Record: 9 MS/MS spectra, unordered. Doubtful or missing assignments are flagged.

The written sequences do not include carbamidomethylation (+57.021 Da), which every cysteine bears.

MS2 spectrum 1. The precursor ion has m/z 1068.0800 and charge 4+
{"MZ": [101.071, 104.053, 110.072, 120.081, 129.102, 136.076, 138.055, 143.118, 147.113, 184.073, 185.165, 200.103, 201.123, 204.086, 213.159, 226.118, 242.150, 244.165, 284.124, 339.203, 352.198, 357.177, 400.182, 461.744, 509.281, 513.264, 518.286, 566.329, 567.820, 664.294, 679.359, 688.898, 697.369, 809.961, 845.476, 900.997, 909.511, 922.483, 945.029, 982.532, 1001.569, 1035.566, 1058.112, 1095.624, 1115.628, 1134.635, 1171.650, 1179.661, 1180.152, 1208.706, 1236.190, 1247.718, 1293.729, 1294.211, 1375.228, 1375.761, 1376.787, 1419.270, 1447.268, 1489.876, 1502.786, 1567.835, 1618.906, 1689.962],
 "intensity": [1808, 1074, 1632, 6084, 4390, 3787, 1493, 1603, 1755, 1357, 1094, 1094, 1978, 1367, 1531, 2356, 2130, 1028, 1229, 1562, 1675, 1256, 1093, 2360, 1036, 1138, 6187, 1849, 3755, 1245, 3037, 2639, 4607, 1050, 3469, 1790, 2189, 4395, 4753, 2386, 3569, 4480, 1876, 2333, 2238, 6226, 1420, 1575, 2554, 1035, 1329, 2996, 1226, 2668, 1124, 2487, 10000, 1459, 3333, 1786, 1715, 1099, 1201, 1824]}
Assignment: TIHLTMPQLVLQGSYDLQDLLAQAELPAILHTELNLQK picked at isotope +1 (0.90)
Molecular formula: C192H315N49O58S | Residues the ladder does not order: T1-H3, L4-T5, P7-Q8, G13-D16, P27-A28, T32-Q37
Peak assignments: 147.11 = y1+, 845.48 = y7+, 982.53 = y8+, 1095.62 = y9+, 1208.71 = y10+, 1376.79 = y12+, 688.90 = y12++, 1489.88 = y13+, 1618.91 = y14+, 809.96 = y14++, 1689.96 = y15+, 909.51 = y16++, 945.03 = y17++, 1001.57 = y18++, 1058.11 = y19++, 1115.63 = y20++, 1179.66 = y21++, 1236.19 = y22++, 1447.27 = y26++, 1567.84 = y28++, 352.20 = b3+, 566.33 = b5+, 697.37 = b6+, 922.48 = b8+, 461.74 = b8++, 1035.57 = b9+, 518.29 = b9++, 1134.64 = b10+, 567.82 = b10++, 1247.72 = b11+, 129.10 = y1-H2O+, 901.00 = y16-NH3++, 679.36 = b6-H2O+, 509.28 = b9-H2O++, 185.17 = int. LV-CO, 200.10 = int. AQ, 213.16 = int. LV, 226.12 = int. PQ, 242.15 = int. QL, 339.20 = int. PQL, 357.18 = int. DLQ, 400.18 = int. AQAE, 101.07 = immonium Q, 104.05 = immonium M, 110.07 = immonium H, 136.08 = immonium Y, 1180.15 = y21++ 13C

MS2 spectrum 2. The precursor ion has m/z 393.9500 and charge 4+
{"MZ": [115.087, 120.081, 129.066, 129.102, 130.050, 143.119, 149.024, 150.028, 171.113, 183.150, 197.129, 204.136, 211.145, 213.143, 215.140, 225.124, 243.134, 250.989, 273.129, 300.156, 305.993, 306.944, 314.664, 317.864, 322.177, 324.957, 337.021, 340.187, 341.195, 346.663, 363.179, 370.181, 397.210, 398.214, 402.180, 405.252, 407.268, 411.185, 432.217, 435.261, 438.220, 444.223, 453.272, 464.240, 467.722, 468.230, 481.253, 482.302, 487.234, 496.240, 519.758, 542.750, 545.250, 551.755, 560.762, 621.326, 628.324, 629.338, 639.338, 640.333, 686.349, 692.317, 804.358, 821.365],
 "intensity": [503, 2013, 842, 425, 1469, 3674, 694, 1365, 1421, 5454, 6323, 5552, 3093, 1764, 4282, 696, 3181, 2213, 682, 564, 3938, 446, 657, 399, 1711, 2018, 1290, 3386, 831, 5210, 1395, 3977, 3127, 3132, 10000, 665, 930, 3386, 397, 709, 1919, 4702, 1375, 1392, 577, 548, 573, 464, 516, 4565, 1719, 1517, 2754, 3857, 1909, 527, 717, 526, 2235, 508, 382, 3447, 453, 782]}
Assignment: EIPIEGLEFM[Oxidation]GHGK (0.99)
Molecular formula: C70H109N17O22S | Precursor error: +3.5 ppm | Residues the ladder does not order: E1-I2, G13-K14
Peak assignments: 204.14 = y2+, 341.20 = y3+, 398.21 = y4+, 545.25 = y5+, 273.13 = y5++, 692.32 = y6+, 346.66 = y6++, 821.37 = y7+, 411.19 = y7++, 467.72 = y8++, 496.24 = y9++, 560.76 = y10++, 444.22 = y12+++, 243.13 = b2+, 340.19 = b3+, 453.27 = b4+, 639.34 = b6+, 129.10 = y1-H2O+, 481.25 = y5-CH4SO+, 628.32 = y6-CH4SO+, 314.66 = y6-CH4SO++, 402.18 = y7-H2O++, 464.24 = y9-CH4SO++, 487.23 = y9-H2O++, 551.76 = y10-H2O++, 225.12 = b2-H2O+, 322.18 = b3-H2O+, 435.26 = b4-H2O+, 621.33 = b6-H2O+, 215.14 = a2+, 143.12 = int. GL-CO, 171.11 = int. GL, 183.15 = int. IP-CO, 211.15 = int. IP, 300.16 = int. IEG, 397.21 = int. PIEG, 120.08 = immonium F

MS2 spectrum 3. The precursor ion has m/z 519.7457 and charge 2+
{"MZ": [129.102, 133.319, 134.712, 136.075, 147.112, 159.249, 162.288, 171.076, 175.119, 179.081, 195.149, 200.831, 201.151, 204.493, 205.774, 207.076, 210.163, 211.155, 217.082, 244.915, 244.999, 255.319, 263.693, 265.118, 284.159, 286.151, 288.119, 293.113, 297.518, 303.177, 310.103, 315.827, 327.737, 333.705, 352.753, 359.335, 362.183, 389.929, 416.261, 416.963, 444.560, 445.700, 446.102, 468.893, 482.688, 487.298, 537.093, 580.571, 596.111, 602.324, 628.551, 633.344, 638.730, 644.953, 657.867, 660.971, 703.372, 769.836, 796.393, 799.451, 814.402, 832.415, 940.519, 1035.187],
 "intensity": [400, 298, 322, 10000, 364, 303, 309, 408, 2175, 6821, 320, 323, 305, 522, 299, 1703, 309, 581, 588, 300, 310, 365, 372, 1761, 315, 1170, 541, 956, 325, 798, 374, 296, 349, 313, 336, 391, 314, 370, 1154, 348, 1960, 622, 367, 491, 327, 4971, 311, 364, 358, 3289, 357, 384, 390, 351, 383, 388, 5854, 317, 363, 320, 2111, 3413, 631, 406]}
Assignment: [Carbamyl]-YETDAIQR (0.99)
Molecular formula: C43H67N13O17 | Precursor error: -0.9 ppm | Residues the ladder does not order: none
Peak assignments: 175.12 = y1+, 303.18 = y2+, 416.26 = y3+, 487.30 = y4+, 602.32 = y5+, 703.37 = y6+, 832.42 = y7+, 207.08 = b1+, 286.15 = y2-NH3+, 814.40 = y7-H2O+, 179.08 = a1+, 217.08 = int. TD, 288.12 = int. TDA, 136.08 = immonium Y

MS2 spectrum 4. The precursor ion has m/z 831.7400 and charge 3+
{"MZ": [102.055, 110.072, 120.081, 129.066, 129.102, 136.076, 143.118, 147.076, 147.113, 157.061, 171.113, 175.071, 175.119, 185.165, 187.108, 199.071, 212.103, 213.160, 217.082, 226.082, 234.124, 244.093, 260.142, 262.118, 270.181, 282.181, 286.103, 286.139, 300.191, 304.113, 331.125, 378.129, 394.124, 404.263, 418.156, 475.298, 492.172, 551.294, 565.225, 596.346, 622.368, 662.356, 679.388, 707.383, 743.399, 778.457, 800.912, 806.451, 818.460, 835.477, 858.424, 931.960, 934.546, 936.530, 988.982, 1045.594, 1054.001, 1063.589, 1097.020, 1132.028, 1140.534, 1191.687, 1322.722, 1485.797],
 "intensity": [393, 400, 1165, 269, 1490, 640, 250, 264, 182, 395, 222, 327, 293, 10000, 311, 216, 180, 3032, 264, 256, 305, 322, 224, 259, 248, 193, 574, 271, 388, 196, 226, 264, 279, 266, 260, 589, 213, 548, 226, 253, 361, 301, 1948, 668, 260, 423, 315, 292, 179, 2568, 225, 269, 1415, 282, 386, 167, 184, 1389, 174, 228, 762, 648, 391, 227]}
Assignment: LVSSENFDDYMKEVGVGFATRK picked at isotope +1 (0.90)
Molecular formula: C110H170N28O36S | Residues the ladder does not order: L1-V2, S4-E5, T20-R21
Peak assignments: 147.11 = y1+, 404.26 = y3+, 475.30 = y4+, 622.37 = y5+, 679.39 = y6+, 778.46 = y7+, 835.48 = y8+, 934.55 = y9+, 1063.59 = y10+, 1191.69 = y11+, 596.35 = y11++, 1322.72 = y12+, 1485.80 = y13+, 743.40 = y13++, 800.91 = y14++, 858.42 = y15++, 931.96 = y16++, 988.98 = y17++, 1097.02 = y19++, 1140.53 = y20++, 213.16 = b2+, 300.19 = b3+, 129.10 = y1-H2O+, 662.36 = y6-NH3+, 818.46 = y8-NH3+, 1132.03 = y20-NH3++, 282.18 = b3-H2O+, 185.17 = a2+, 147.08 = int. SS-CO, 157.06 = int. SS-H2O, 175.07 = int. SS, 187.11 = int. VS, 199.07 = int. SE-H2O, 217.08 = int. SE, 226.08 = int. EN-H2O, 234.12 = int. NF-CO, 244.09 = int. EN, 260.14 = int. MK, 262.12 = int. NF, 286.10 = int. SSE-H2O, 286.14 = int. EVG, 304.11 = int. SSE, 331.13 = int. SEN, 378.13 = int. FDD, 394.12 = int. DDY, 418.16 = int. SSEN, 492.17 = int. NFDD, 102.06 = immonium E, 120.08 = immonium F, 136.08 = immonium Y

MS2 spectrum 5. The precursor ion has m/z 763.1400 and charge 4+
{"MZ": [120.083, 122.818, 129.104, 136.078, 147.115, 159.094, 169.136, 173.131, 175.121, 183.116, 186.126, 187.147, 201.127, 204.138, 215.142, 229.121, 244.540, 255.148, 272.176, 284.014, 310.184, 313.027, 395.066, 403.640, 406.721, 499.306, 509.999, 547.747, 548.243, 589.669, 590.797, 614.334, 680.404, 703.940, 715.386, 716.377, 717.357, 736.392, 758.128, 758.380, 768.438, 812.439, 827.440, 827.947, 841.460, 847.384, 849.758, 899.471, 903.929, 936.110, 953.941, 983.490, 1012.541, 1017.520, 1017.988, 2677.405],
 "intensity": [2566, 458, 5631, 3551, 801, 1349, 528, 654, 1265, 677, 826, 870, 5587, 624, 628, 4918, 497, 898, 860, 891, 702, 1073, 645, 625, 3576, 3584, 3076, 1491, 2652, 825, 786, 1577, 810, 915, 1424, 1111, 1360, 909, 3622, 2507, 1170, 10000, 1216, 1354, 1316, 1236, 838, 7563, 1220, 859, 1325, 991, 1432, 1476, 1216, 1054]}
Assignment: [Acetyl]-VELSEQQLQLWPSDVDKLSPTDNLPR (0.90)
Molecular formula: C134H213N35O46 | Precursor error: -3.1 ppm | Residues the ladder does not order: V1-W11, P12-L18, N23-L24
Peak assignments: 175.12 = y1+, 272.18 = y2+, 499.31 = y4+, 614.33 = y5+, 715.39 = y6+, 812.44 = y7+, 406.72 = y7++, 899.47 = y8+, 827.44 = y15++, 255.15 = y2-NH3+, 159.09 = immonium W, 827.95 = y15++ 13C

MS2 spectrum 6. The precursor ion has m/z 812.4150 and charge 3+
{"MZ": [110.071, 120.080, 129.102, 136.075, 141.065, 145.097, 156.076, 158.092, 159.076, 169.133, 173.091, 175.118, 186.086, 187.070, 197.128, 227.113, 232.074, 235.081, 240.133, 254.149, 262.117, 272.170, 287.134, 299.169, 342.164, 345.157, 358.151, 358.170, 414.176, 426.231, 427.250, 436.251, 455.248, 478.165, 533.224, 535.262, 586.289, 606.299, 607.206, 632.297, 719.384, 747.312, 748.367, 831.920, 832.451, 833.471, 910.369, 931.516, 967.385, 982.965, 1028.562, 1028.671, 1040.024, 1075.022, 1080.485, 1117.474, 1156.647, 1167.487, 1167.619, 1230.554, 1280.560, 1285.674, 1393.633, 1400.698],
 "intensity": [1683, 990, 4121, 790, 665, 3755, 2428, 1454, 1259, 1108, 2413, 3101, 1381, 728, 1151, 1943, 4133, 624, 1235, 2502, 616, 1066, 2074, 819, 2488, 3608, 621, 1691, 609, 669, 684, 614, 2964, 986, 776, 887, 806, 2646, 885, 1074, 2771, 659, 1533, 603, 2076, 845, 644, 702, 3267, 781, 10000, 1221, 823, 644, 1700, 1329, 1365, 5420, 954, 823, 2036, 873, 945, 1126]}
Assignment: TANALNSTN[Deamidated]FDEKPVIIASCLR (0.45); TANALNSTNFDEKPVIIASCLR picked at isotope +1 (0.25); TANALN[Deamidated]STNFDEKPVIIASCLR (0.20)
Peak assignments, taking the likeliest candidate: 175.12 = y1+, 535.26 = y4+, 606.30 = y5+, 719.38 = y6+, 831.92 = y14++, 173.09 = b2+, 287.13 = b3+, 358.17 = b4+, 158.09 = y1-NH3+, 145.10 = a2+, 299.17 = int. NAL, 120.08 = immonium F

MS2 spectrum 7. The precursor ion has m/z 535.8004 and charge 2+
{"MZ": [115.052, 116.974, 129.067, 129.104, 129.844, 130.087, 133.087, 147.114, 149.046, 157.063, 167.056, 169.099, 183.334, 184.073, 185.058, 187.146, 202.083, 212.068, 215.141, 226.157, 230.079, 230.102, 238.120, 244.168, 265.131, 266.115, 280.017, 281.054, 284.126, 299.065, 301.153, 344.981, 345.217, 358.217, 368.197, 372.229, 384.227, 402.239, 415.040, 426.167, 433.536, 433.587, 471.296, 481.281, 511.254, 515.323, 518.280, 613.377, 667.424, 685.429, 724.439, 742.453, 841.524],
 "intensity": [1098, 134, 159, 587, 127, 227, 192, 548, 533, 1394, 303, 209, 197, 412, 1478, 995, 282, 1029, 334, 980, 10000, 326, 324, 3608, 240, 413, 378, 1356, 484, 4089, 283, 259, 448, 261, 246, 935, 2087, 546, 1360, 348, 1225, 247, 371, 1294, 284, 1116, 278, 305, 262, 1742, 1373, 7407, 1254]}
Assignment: NN[Deamidated]VGGLIGTPK (0.85); N[Deamidated]NVGGLIGTPK (0.15)
Molecular formula: C46H79N13O16 | Precursor error: +8.8 ppm | Residues the ladder does not order: N1-N2, G5-L6
Peak assignments, taking the likeliest candidate: 147.11 = y1+, 244.17 = y2+, 345.22 = y3+, 402.24 = y4+, 515.32 = y5+, 685.43 = y7+, 742.45 = y8+, 841.52 = y9+, 230.08 = b2+, 129.10 = y1-H2O+, 130.09 = y1-NH3+, 226.16 = y2-H2O+, 384.23 = y4-H2O+, 667.42 = y7-H2O+, 724.44 = y8-H2O+, 212.07 = b2-H2O+, 426.17 = b5-NH3+, 202.08 = a2+, 301.15 = a3+, 115.05 = int. GG

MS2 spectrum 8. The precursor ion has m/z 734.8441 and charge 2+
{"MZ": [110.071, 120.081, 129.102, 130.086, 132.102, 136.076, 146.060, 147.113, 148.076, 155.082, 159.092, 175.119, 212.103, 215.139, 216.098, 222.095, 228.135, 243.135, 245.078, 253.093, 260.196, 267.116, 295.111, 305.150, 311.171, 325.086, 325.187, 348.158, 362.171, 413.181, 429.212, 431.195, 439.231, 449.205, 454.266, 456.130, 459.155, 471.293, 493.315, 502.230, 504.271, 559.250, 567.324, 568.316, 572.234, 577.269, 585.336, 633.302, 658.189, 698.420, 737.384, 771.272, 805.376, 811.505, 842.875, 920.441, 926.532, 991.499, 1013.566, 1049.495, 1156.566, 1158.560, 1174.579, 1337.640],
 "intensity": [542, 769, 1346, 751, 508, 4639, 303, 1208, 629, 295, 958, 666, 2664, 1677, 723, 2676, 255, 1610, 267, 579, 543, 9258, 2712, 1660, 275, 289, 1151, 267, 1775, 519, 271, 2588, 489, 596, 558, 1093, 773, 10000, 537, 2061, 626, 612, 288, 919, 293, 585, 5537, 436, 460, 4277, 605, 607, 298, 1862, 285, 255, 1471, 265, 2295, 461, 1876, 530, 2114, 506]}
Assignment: MYCSDLLNPNLK picked at isotope +1 (0.90)
Molecular formula: C63H102N16O20S2 | Residues the ladder does not order: M1-Y2, P9-N10
Peak assignments: 147.11 = y1+, 260.20 = y2+, 471.29 = y4+, 585.34 = y5+, 698.42 = y6+, 811.51 = y7+, 926.53 = y8+, 1013.57 = y9+, 295.11 = b2+, 129.10 = y1-H2O+, 130.09 = y1-NH3+, 454.27 = y4-NH3+, 1156.57 = y10-NH3+, 267.12 = a2+, 212.10 = int. NP, 228.14 = int. LN, 325.19 = int. LNP, 439.23 = int. LNPN, 136.08 = immonium Y

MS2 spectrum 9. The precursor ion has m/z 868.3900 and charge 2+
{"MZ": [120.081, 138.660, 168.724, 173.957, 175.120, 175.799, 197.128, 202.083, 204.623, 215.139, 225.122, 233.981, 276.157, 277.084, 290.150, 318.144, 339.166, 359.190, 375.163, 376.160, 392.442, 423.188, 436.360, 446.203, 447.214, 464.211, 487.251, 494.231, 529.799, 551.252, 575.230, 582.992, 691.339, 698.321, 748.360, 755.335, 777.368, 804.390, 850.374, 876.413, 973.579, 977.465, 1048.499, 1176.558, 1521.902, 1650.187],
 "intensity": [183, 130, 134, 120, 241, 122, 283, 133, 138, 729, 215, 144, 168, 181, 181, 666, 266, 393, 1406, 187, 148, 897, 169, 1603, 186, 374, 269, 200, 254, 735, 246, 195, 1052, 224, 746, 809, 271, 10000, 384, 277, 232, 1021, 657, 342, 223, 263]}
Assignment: EIN[Deamidated]SDQATQGNISSDR (0.45); EINSDQATQGNISSDR picked at isotope +1 (0.30); EINSDQ[Deamidated]ATQGNISSDR (0.20)
Peak assignments, taking the likeliest candidate: 175.12 = y1+, 290.15 = y2+, 464.21 = y4+, 691.34 = y6+, 748.36 = y7+, 876.41 = y8+, 977.47 = y9+, 1048.50 = y10+, 1176.56 = y11+, 446.20 = y4-H2O+, 225.12 = b2-H2O+, 215.14 = a2+

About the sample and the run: The sample was prepared from Homo sapiens. The peptides result from digestion with trypsin. The technique used to fragment the peptides was HCD.